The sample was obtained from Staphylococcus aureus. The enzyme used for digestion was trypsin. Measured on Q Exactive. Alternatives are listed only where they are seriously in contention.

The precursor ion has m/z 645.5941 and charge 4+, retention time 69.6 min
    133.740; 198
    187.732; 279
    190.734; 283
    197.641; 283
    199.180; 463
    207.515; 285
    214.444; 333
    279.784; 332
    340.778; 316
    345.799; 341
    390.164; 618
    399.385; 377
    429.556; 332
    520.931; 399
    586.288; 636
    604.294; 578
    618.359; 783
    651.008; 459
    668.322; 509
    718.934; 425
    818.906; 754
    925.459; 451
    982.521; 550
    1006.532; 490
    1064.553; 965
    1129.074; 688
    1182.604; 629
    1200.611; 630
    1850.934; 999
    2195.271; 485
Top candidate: LIPEYITIDIAHGHSDSVINMIK (0.90)
Elemental formula: C116H187N29O35S
Calculated mass: 2578.3465 Da
Explained intensity: 44%
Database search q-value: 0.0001
From protein: GMP reductase (guaC, P60562)
Protein positions: 109-131
Species: Staphylococcus aureus
Order not fixed by the main ion series: L1-Y5, T7-I8, D9-H12, G13-H14, S15-V18, I19-K23
Marked peaks: {"a2+": 199.180, "internal-PEY": 390.164, "internal-PEYIT": 604.294, "y5+": 618.359, "y15++": 818.906, "y18++": 982.521, "y9+": 1006.532, "y11-H2O+": 1182.604, "y11+": 1200.611, "y17+": 1850.934}